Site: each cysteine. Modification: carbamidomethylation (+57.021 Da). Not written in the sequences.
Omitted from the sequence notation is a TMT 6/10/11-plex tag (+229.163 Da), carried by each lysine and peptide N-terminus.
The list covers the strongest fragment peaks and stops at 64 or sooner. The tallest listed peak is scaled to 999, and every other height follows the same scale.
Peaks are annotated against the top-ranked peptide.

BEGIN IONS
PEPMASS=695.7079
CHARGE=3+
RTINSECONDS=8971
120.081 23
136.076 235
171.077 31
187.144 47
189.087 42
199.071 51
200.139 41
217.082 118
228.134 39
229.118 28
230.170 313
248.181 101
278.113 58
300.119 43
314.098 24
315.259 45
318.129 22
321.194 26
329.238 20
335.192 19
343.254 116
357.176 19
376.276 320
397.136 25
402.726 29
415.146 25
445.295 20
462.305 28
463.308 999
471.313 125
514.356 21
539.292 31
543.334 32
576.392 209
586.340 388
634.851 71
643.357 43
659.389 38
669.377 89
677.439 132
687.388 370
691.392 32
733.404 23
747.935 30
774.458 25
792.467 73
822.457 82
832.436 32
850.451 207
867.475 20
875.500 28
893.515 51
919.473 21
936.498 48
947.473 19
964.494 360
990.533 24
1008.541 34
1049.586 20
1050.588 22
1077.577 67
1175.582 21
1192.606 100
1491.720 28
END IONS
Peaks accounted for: 376.276 (y1 +K), 463.308 (y2 +S), 576.392 (y3 +I), 677.439 (y4 +T), 792.467 (y5 +D), 893.515 (y6 +T), 1008.541 (y7 +D), 343.254 (b1 +L), 471.313 (b2 +Q), 586.340 (b3 +D), 687.388 (b4 +T), 850.451 (b5 +Y), 964.494 (b6 +N), 1077.577 (b7 +L), 1192.606 (b8 +D), 445.295 (y2-H2O), 774.458 (y5-H2O), 875.500 (y6-H2O), 990.533 (y7-H2O), 669.377 (b4-H2O), 832.436 (b5-H2O), 947.473 (b6-NH3), 1175.582 (b8-NH3), 1491.720 (b11-H2O), 315.259 (a1), 659.389 (a4), 822.457 (a5), 936.498 (a6), 1049.586 (a7), 189.087 (int. DT-CO), 199.071 (int. DT-H2O), 200.139 (int. NL-CO), 217.082 (int. DT), 228.134 (int. NL), 229.118 (int. LD), 278.113 (int. YN), 300.119 (int. TDT-H2O), 318.129 (int. TDT), 136.076 (Y immonium), 230.170 (cleaved tag), 1050.588 (a7 13C)
Peptide call: LQDTYNLDTDTISK, probability 99%
Modified residues: only the fixed ones; Chemical formula: C85[13C]8H151N19[15N]2O32; Theoretical neutral mass: 2084.1043 Da; Error: -1.2 ppm; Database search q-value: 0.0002; Protein: Prolyl 4-hydroxylase subunit alpha-1 (P4HA1, P13674); Neutral mass: 2084.102 Da

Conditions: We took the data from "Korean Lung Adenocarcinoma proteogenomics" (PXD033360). Sample species: Homo sapiens. Recorded for this sample: material: lung tissue; clinical group: never-smoker lung adenocarcinoma without EGFR or ALK alteration; extract: tryptic peptides, high-pH reversed-phase fraction, global proteome; fraction: 10. Protein digestion was performed with trypsin. Fragmentation was carried out by HCD, with Q Exactive as the instrument.